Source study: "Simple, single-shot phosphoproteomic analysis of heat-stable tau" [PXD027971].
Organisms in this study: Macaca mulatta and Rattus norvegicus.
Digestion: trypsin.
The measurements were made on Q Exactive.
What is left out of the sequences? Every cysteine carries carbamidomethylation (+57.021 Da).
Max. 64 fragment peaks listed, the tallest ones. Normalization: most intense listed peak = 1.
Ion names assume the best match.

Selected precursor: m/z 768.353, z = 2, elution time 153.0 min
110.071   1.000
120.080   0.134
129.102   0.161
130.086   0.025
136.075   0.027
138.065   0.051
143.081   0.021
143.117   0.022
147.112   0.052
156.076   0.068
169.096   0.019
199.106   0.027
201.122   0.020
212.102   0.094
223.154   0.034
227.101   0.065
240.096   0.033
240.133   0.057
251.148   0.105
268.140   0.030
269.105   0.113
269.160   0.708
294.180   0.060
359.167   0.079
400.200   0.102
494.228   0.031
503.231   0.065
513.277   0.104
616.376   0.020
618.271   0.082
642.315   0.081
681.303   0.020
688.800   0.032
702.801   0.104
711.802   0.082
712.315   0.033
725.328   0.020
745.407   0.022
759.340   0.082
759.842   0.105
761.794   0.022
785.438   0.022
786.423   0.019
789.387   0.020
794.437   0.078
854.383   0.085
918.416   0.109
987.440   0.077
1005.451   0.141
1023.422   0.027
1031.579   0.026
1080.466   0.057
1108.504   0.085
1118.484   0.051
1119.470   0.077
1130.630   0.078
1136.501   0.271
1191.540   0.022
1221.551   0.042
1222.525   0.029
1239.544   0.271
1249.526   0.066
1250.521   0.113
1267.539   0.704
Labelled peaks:
imm(H)	110.071
imm(F)	120.080
y2-H2O	251.148
b2-NH3	268.140
internal MH	269.105
y2	269.160
y3	400.200
b8-H2O++	494.228
b8++	503.231
b4	513.277
y5	618.271
b5	642.315
b11++	702.801
prec-H2O++	759.340
prec-NH3++	759.842
b6	789.387
b8-H2O	987.440
b8	1005.451
y8	1023.422
a9	1108.504
b9-H2O	1118.484
b9-NH3	1119.470
b9	1136.501
a10	1239.544
b10-H2O	1249.526
b10-NH3	1250.521
b10	1267.539
Interpretation: QRIDEFESMMHL
Confidence in the match: very strong
Other candidates: none
Elemental formula: C65H102N18O21S2; Monoisotopic mass: 1534.6908 Da; Explained intensity: 73%; Cleavages seen: 8 of 11; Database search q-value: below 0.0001; Residues whose order the peaks leave open: Q1-D4